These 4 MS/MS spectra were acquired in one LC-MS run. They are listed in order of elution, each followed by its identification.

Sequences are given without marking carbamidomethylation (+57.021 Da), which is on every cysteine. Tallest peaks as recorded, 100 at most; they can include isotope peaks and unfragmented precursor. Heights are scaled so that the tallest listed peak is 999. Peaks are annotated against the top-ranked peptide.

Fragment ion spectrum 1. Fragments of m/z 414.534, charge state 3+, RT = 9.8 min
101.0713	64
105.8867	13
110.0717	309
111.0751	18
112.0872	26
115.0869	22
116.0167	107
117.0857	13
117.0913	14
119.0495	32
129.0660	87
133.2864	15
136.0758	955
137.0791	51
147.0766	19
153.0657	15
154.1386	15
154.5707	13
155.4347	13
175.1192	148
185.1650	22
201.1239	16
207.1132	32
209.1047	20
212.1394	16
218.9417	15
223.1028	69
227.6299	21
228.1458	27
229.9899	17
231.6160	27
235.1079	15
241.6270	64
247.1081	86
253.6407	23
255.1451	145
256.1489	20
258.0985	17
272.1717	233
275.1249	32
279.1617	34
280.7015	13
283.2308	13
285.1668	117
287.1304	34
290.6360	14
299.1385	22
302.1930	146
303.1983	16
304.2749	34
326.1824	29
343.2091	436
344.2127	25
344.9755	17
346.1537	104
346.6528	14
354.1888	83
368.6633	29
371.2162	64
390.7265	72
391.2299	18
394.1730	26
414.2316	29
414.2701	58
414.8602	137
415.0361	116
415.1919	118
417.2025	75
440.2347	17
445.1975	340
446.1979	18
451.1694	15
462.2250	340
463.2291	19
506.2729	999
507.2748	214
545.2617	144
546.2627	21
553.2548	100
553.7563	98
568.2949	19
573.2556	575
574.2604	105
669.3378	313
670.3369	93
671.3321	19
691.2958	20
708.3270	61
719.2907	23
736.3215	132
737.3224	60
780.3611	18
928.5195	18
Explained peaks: 175.1192: y1+ | 272.1717: y2+ | 343.2091: y3+ | 506.2729: y4+ | 253.6407: y4++ | 669.3378: y5+ | 228.1458: b2+ | 285.1668: b3+ | 445.1975: b4+ | 223.1028: b4++ | 573.2556: b5+ | 287.1304: b5++ | 736.3215: b6+ | 368.6633: b6++ | 255.1451: y2-NH3+ | 326.1824: y3-NH3+ | 780.3611: y6-NH3+ | 719.2907: b6-NH3+ | 417.2025: a4+ | 545.2617: a5+ | 708.3270: a6+ | 129.0660: internal AG | 207.1132: internal YA-CO | 235.1079: internal YA | 101.0713: imm Q | 112.0872: imm R-NH3 | 136.0758: imm Y | 137.0791: imm Y M+1 | 256.1489: y2-NH3+ M+1 | 344.2127: y3+ M+1 | 446.1979: b4+ M+1 | 507.2748: y4+ M+1 | 546.2627: a5+ M+1 | 574.2604: b5+ M+1 | 670.3369: y5+ M+1 | 737.3224: b6+ M+1
Match: RAGCQYYAPR
Reliability: 0.99

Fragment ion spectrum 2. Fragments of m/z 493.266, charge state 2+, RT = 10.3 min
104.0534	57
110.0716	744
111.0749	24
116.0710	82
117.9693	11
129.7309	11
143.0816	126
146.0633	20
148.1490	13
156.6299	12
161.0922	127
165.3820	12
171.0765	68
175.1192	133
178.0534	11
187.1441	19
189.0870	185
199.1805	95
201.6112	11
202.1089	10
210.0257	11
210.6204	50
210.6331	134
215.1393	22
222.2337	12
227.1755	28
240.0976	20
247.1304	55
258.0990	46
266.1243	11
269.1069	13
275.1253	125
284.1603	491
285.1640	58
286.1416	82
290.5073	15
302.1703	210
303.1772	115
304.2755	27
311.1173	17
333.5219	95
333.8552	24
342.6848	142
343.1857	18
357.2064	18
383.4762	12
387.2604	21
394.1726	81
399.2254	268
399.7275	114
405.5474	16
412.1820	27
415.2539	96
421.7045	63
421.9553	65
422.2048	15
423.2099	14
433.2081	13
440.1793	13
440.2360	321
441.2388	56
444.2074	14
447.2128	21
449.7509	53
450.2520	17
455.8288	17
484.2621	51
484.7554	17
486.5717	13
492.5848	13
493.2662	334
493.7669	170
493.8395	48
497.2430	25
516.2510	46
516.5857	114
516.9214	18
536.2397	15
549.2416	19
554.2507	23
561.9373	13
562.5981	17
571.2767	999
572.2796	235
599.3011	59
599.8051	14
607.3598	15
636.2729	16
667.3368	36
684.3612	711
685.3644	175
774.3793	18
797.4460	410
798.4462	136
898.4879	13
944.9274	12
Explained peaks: 175.1192: y1+ | 440.2360: y3+ | 571.2767: y4+ | 286.1416: y4++ | 684.3612: y5+ | 342.6848: y5++ | 797.4460: y6+ | 399.2254: y6++ | 898.4879: y7+ | 449.7509: y7++ | 189.0870: b2+ | 302.1703: b3+ | 415.2539: b4+ | 554.2507: y4-NH3+ | 667.3368: y5-NH3+ | 171.0765: b2-H2O+ | 284.1603: b3-H2O+ | 161.0922: a2+ | 387.2604: a4+ | 484.2621: p-H2O++ | 484.7554: p-NH3++ | 493.2662: p++ | 187.1441: internal TL-CO | 199.1805: internal LI-CO | 215.1393: internal TL | 227.1755: internal LI | 266.1243: internal HQ | 269.1069: internal MH | 104.0534: imm M | 110.0716: imm H | 111.0749: imm H M+1 | 285.1640: b3-H2O+ M+1 | 343.1857: y5++ M+1 | 399.7275: y6++ M+1 | 441.2388: y3+ M+1 | 450.2520: y7++ M+1 | 493.7669: p++ M+1 | 572.2796: y4+ M+1 | 685.3644: y5+ M+1 | 798.4462: y6+ M+1
Match: STLIMHQR
Reliability: 0.99

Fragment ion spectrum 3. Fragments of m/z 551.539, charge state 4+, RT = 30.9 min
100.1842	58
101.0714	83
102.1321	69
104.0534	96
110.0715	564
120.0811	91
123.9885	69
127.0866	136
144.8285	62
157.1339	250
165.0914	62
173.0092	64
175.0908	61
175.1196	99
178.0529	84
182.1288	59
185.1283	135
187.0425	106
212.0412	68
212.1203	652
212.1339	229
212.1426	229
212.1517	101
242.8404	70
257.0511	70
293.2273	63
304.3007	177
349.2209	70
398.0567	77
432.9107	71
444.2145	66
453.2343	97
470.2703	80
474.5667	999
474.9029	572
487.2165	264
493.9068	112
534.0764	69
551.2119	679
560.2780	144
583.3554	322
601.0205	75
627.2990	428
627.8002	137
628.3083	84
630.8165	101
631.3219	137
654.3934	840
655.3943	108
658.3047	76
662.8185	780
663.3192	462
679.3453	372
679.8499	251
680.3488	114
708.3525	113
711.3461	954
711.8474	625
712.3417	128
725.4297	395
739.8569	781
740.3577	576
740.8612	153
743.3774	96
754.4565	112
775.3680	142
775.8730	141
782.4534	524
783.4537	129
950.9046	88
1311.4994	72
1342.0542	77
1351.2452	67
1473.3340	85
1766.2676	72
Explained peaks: 175.1196: y1+ | 627.2990: y10++ | 662.8185: y11++ | 711.3461: y12++ | 474.5667: y12+++ | 739.8569: y13++ | 775.3680: y14++ | 470.2703: b4+ | 583.3554: b5+ | 654.3934: b6+ | 725.4297: b7+ | 782.4534: b8+ | 630.8165: y11-CH4SO++ | 679.3453: y12-CH4SO++ | 743.3774: y14-CH4SO++ | 754.4565: a8+ | 157.1339: internal LA-CO | 185.1283: internal LA | 104.0534: imm M | 474.9029: y12+++ M+1 | 627.8002: y10++ M+1 | 631.3219: y11-CH4SO++ M+1 | 655.3943: b6+ M+1 | 663.3192: y11++ M+1 | 679.8499: y12-CH4SO++ M+1 | 680.3488: y12-CH4SO++ M+2 | 711.8474: y12++ M+1 | 740.3577: y13++ M+1 | 740.8612: y13++ M+2 | 775.8730: y14++ M+1 | 783.4537: b8+ M+1
Match: ERLALAAGPALRPDM(ox)SYAER
Reliability: 0.90

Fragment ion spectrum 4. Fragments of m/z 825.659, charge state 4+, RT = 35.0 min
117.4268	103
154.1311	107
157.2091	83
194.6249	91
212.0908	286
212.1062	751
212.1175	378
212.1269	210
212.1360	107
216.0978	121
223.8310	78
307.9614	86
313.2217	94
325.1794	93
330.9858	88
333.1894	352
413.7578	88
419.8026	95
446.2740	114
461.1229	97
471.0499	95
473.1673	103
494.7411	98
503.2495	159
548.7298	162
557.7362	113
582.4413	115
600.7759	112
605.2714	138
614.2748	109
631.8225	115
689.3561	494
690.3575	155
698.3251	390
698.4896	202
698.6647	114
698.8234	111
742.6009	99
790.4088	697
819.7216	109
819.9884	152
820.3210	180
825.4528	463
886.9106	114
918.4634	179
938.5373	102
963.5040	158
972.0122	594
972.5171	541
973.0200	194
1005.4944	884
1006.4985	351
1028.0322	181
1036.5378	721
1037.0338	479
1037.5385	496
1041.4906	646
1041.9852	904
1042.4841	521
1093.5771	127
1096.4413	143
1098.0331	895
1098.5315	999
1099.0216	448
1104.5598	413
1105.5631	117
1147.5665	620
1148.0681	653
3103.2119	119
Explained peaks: 333.1894: y3+ | 446.2740: y4+ | 689.3561: y6+ | 790.4088: y7+ | 918.4634: y8+ | 1005.4944: y9+ | 503.2495: y9++ | 1104.5598: y10+ | 972.0122: y18++ | 1036.5378: y19++ | 557.7362: b11++ | 614.2748: b12++ | 1041.4906: b20++ | 1098.0331: b21++ | 1147.5665: b22++ | 494.7411: y9-NH3++ | 963.5040: y18-NH3++ | 1028.0322: y19-NH3++ | 1096.4413: b11-H2O+ | 548.7298: b11-H2O++ | 605.2714: b12-H2O++ | 216.0978: internal SQ | 690.3575: y6+ M+1 | 972.5171: y18++ M+1 | 973.0200: y18++ M+2 | 1006.4985: y9+ M+1 | 1037.0338: y19++ M+1 | 1037.5385: y19++ M+2 | 1041.9852: b20++ M+1 | 1042.4841: b20++ M+2 | 1098.5315: b21++ M+1 | 1105.5631: y10+ M+1 | 1148.0681: b22++ M+1
Match: STQEHQGMAGSLEGTTRPNVLVSQTNELASR at M+1
Reliability: 0.90

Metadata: Sample from Homo sapiens. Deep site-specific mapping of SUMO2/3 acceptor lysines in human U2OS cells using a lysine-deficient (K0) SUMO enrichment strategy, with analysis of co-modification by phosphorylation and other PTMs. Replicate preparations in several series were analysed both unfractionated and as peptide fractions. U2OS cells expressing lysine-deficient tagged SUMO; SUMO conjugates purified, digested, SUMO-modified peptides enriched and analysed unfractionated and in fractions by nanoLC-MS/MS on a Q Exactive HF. The sample: strain: U2OS; material: cells; method: Q Exactive HF; fraction: F5. Protein cleavage by trypsin. The fragmentation method was HCD.